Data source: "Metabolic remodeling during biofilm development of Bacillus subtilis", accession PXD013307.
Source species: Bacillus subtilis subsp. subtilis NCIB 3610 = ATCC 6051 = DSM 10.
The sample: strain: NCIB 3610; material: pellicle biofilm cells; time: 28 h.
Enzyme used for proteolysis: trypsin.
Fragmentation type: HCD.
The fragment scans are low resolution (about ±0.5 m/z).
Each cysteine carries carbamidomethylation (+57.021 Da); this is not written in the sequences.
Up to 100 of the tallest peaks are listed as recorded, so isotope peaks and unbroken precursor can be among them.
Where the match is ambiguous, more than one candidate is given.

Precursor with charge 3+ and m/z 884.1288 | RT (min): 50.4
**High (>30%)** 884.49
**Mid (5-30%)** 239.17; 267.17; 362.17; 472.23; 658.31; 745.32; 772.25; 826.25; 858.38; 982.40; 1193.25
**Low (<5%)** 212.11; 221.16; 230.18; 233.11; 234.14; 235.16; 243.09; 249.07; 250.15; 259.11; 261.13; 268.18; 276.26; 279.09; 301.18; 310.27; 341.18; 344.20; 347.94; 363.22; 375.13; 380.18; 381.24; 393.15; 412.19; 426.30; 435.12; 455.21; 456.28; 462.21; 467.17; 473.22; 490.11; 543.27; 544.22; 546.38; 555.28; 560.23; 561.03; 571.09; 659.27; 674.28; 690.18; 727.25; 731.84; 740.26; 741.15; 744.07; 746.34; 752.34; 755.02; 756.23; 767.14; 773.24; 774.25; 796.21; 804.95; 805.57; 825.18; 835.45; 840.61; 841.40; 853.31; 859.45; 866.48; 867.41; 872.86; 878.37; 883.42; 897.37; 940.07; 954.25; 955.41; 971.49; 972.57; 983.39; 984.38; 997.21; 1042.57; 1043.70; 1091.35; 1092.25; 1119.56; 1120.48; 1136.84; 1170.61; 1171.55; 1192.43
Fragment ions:
y2 +TR 276.26
y3 +V 375.13
y4 +P 472.23
y6 +SV 658.31
y7 +S 745.32
y8 +L 858.38
y9 +L 971.49
y10 +A 1042.57
y11 +Q 1170.61
y15++ 835.45
y17++ +PL 940.07
y21++ 1192.43
b2 +HE 267.17
b3 +L 380.18
b4 +Y 543.27
b6 +DN 772.25
b7++ +P 435.12
b8 +L 982.40
b9 +H 1119.56
b9++ 560.23
b11++ +PY 690.18
b13++ +TQ 804.95
b14++ +A 840.61
b15++ +L 897.37
b22+++ 826.25
y2-NH3 259.11
y4-NH3 455.21
b2-H2O 249.07
b3-H2O 362.17
a2 239.17
prec-H2O+++ 878.37
b3-H2O M+1 363.22
b3 M+1 381.24
y4-NH3 M+1 456.28
y4 M+1 473.22
y6 M+1 659.27
y7 M+1 746.34
b6 M+1 773.24
y8 M+1 859.45
y9 M+1 972.57
b8 M+1 983.39
Proposed sequence: HELYDNPLHPYTQALLSSVPVTR 0.99
PTMs: none
Elemental formula: C120H184N32O36
Mass error: +3.6 ppm
Backbone bonds with an ion: 18 of 22
From protein: Oligopeptide transport ATP-binding protein AppF (appF, P42065)
Protein's organism: Bacillus subtilis
Precursor neutral mass: 2649.365 Da